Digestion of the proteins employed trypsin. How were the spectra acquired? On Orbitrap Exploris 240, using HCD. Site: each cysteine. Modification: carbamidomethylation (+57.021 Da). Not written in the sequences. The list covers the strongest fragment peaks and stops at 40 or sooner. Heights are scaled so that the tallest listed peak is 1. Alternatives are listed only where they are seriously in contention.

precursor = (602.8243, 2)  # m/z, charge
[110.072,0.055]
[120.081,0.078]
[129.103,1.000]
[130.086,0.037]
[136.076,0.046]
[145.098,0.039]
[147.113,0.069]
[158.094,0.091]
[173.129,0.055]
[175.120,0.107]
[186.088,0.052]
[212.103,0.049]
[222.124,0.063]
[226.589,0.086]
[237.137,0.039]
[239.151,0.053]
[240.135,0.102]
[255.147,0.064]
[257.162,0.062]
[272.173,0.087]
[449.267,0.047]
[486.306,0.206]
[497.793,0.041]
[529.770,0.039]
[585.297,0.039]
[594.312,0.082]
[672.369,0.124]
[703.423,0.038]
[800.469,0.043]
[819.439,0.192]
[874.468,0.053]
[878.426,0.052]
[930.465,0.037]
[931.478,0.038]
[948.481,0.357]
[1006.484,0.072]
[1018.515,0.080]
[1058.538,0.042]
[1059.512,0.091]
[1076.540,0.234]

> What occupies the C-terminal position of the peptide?
R (arginine).

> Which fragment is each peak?
y1 175.120, y2 272.173, y4 486.306, y6 672.369, y7 819.439, y8 948.481, y9 1076.540, b2 257.162, y1-NH3 158.094, y2-NH3 255.147, y8-H2O 930.465, y9-H2O 1058.538, y9-NH3 1059.512, y9-H2O^2 529.770, b2-H2O 239.151, b2-NH3 240.135, precursor-NH3^2 594.312, immonium F 120.081

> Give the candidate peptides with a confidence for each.
KQEFADTLPR
ID confidence: high

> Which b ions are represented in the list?
b2.

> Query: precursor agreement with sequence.
Since the calculated m/z is 602.8197, the error works out to +7.7 ppm.